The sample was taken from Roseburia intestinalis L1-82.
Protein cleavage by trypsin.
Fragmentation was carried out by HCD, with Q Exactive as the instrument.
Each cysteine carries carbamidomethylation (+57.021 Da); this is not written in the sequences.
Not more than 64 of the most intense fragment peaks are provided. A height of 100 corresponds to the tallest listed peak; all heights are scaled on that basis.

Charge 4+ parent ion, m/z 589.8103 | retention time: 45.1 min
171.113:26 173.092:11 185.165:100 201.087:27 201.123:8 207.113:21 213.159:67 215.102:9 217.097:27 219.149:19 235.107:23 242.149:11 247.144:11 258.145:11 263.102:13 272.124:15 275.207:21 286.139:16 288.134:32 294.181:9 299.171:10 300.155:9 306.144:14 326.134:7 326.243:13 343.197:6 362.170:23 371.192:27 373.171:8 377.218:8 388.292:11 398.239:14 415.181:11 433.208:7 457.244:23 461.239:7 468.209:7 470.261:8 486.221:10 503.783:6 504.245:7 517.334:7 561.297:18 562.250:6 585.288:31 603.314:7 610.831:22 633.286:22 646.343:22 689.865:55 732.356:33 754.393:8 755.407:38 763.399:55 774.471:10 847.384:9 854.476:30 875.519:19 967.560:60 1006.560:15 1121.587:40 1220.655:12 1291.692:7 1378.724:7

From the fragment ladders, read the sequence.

The precursor sits at m/z 589.8103 with charge 4+, so the neutral mass is 2355.212 Da.

y series, C-terminal residue first, counted from water plus a proton (19.018):
y2 275.207: +256.189 = a mass that would fit K + K
y3 388.292: +113.085 = L/I
y4 517.334: +129.042 = E
y6 774.471: +257.137 = possibly E + K, or R + T (order not shown)
y7 875.519: +101.048 = T
y8 1006.560: +131.041 = M
y9 1121.587: +115.027 = D
y10 1220.655: +99.068 = V
y11 1291.692: +71.037 = A
y12 1378.724: +87.032 = S
From the final y ion to the full peptide (MH+): 977.50 = an unassigned stretch

Here is the b series, read from the N-terminus and starting from a proton (1.007):
b2 171.113: +170.106 = possibly A + V, or G + L/I (order not shown)
b3 242.149: +71.036 = A
b4 371.192: +129.043 = E
b5 470.261: +99.069 = V
b6 585.288: +115.027 = D
b7 732.356: +147.068 = F

Across the two ladders, b 732.356 to the complement of y 1378.724: 246.15 = possibly F + V (order not shown)

These steps get as far as <gap 170.106>AEVDF<gap 246.15>SAVDMT<gap 257.137>EL<gap 256.189>, leaving the gaps open. Each L may be isoleucine.

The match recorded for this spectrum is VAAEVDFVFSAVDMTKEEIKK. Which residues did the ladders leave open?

Gap 170.106 -> VA (170.106)
Gap 246.15 -> VF (246.137)
Gap 257.137 -> KE (257.138)
Gap 256.189 -> KK (256.190)
Calculated mass 2355.203 Da; observed 2355.212 Da.

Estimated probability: 0.99
Labelled peaks: 171.113: b2, 242.149: b3, 258.145: SAV internal, 272.124: AAE internal, 275.207: y2, 286.139: AVD internal, 288.134: FSA-H2O internal, 300.155: AEV internal, 306.144: FSA internal, 343.197: a4, 362.170: VDF internal, 371.192: b4, 373.171: SAVD internal, 388.292: y3, 415.181: AEVD internal, 461.239: VDFV internal, 470.261: b5, 503.783: y8 2+, 517.334: y4, 561.297: y9 2+, 585.288: b6, 610.831: y10 2+, 646.343: y11 2+, 689.865: y12 2+, 732.356: b7, 754.393: y13-H2O 2+, 763.399: y13 2+, 774.471: y6, 875.519: y7, 1006.560: y8, 1121.587: y9, 1220.655: y10, 1291.692: y11, 1378.724: y12